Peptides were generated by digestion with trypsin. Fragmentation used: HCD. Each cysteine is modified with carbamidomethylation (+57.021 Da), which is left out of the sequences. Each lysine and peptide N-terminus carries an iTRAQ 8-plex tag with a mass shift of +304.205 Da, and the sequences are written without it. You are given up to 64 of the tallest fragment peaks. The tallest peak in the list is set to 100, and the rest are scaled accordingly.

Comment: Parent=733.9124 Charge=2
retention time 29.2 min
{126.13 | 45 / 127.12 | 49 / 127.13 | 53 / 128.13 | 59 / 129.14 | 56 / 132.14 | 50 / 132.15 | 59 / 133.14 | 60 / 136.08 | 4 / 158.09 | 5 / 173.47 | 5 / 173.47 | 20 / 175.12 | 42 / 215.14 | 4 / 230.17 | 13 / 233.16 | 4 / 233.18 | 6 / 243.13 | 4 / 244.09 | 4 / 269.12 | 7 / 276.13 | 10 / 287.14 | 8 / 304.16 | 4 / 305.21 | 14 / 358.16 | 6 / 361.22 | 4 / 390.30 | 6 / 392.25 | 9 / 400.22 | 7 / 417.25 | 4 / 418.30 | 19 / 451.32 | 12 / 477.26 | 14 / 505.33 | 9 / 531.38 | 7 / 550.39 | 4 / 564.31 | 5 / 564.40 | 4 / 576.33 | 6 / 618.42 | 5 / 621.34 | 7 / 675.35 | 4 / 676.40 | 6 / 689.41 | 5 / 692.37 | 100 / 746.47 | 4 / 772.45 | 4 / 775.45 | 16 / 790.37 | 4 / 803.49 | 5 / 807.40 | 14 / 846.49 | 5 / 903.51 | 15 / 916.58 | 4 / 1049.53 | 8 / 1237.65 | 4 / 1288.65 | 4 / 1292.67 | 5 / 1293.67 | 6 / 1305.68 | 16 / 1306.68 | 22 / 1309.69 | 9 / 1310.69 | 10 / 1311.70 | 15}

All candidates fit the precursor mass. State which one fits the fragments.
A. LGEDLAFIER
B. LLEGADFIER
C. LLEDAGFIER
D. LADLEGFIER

LLEDAGFIER, listed as C. Matching the b and y ions to the spectrum gives 8 for A, 10 for B, 13 for C and 10 for D.

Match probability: 99%
Assigned peaks: 158.09 (y1-NH3), 175.12 (y1), 244.09 (int(DAG)), 276.13 (int(AGF)), 287.14 (y2-NH3), 304.16 (y2), 305.21 (intact tag), 358.16 (int(LED)), 390.30 (a1), 400.22 (y3-NH3), 417.25 (y3), 418.30 (b1), 531.38 (b2), 564.31 (y4), 621.34 (y5), 675.35 (y6-NH3), 692.37 (y6), 775.45 (b4), 790.37 (y7-NH3), 807.40 (y7), 846.49 (b5), 903.51 (b6), 1049.53 (y9)